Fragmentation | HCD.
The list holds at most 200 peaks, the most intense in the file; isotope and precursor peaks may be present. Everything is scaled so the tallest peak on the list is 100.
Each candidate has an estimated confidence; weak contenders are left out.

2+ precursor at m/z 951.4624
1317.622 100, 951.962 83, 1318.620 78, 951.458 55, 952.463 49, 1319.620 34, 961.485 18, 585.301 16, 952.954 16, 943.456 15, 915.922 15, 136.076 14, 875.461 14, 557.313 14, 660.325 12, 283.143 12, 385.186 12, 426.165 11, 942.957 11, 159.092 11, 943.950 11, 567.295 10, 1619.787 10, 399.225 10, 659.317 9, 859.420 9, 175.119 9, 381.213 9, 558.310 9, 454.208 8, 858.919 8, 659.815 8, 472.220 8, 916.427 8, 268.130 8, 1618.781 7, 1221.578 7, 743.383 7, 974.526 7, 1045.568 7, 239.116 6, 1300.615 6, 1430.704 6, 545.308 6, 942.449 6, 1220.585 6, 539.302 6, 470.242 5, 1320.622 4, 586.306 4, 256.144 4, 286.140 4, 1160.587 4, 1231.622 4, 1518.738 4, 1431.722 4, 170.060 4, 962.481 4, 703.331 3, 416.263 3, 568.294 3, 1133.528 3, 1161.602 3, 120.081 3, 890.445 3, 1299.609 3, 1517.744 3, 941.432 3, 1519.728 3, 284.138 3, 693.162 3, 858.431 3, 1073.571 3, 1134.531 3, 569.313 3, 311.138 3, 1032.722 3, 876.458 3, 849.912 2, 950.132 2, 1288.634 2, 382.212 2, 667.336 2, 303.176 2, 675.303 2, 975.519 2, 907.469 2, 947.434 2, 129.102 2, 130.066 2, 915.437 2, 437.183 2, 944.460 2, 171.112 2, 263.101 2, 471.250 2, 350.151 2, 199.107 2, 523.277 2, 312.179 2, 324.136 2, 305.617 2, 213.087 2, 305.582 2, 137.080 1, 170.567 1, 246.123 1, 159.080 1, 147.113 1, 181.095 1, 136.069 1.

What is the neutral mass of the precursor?
Evaluating 2 × (m/z − 1.00728) gives 1900.910 Da.

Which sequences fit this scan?
WPTSLPSGDAFSSVGTHR
How sure: 99%
Lower-ranked matches: none close

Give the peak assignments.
[(120.081, "immonium F"), (159.092, "immonium W"), (171.112, "internal-PT-CO"), (175.119, "y(1)+"), (181.095, "internal-PT-H2O"), (199.107, "internal-PT"), (256.144, "a(2)+"), (268.130, "internal-PTS-H2O"), (284.138, "b(2)+"), (286.140, "internal-PTS"), (312.179, "y(2)+"), (385.186, "b(3)+"), (399.225, "internal-PTSL"), (454.208, "b(4)-H2O+"), (470.242, "y(4)+"), (472.220, "b(4)+"), (567.295, "b(5)-H2O+"), (568.294, "b(5)-H2O+ isotope"), (569.313, "y(5)+"), (585.301, "b(5)+"), (586.306, "b(5)+ isotope"), (659.317, "y(13)++"), (659.815, "y(13)++ isotope"), (743.383, "y(7)+"), (849.912, "y(17)-NH3++"), (858.431, "y(17)++"), (890.445, "y(8)+"), (941.432, "b(9)+"), (942.449, "precursor-H2O++"), (942.957, "precursor-NH3++"), (943.456, "y(9)-H2O+"), (944.460, "y(9)-H2O+ isotope"), (951.458, "precursor++"), (951.962, "precursor++ isotope"), (952.463, "precursor++ 2nd isotope"), (961.485, "y(9)+"), (962.481, "y(9)+ isotope"), (1133.528, "y(11)+"), (1134.531, "y(11)+ isotope"), (1220.585, "y(12)+"), (1221.578, "y(12)+ isotope"), (1299.609, "y(13)-H2O+"), (1300.615, "y(13)-NH3+"), (1317.622, "y(13)+"), (1318.620, "y(13)+ isotope"), (1319.620, "y(13)+ 2nd isotope"), (1320.622, "y(13)+ 3rd isotope"), (1430.704, "y(14)+"), (1517.744, "y(15)+"), (1518.738, "y(15)+ isotope"), (1618.781, "y(16)+"), (1619.787, "y(16)+ isotope")]